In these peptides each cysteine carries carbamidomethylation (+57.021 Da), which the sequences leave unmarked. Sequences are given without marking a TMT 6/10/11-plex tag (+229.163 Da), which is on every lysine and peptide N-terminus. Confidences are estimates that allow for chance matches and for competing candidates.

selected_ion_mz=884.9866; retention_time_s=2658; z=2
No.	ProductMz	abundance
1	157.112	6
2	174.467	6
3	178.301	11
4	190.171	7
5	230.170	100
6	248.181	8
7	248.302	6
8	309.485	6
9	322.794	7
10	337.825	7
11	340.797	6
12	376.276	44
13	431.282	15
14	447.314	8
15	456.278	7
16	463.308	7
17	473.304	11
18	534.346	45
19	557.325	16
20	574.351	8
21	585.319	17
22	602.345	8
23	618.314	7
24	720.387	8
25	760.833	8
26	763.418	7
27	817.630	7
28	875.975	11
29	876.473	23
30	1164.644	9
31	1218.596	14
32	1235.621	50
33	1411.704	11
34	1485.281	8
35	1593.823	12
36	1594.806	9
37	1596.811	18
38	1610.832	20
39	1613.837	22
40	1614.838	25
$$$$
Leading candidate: SREYQLNDSAK
Probability correct: 99%
Chemical formula: C70[13C]8H127N19[15N]2O25
Monoisotopic mass: 1767.9521 Da
Error: +3.7 ppm
Matched intensity: 58%
Cleavages seen: 6 of 10
Protein match: Guanine nucleotide-binding protein G(o) subunit alpha (Gnao1, P18872)
Position in protein: 144-154
Taxon: Mus musculus
Residues whose order the peaks leave open: S1-R2, Y4-L6, N7-D8
Fragment annotation:
mz,ion
230.170,tag ion
376.276,y1
447.314,y2
456.278,b2-NH3
473.304,b2
534.346,y3
574.351,a3
585.319,b3-NH3
602.345,b3
618.314,b8^2
763.418,y5
875.975,prec-H2O^2
876.473,prec-NH3^2
1218.596,b8-NH3
1235.621,b8

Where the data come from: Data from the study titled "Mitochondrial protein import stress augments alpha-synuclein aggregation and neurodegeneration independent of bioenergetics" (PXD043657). Biological source: Mus musculus. The sample: material: spinal cord, Triton X-100 insoluble fraction; extract: 0.5% Triton X-100 insoluble fraction. Peptides were generated by digestion with trypsin. Instrument for these spectra: Orbitrap Fusion Lumos.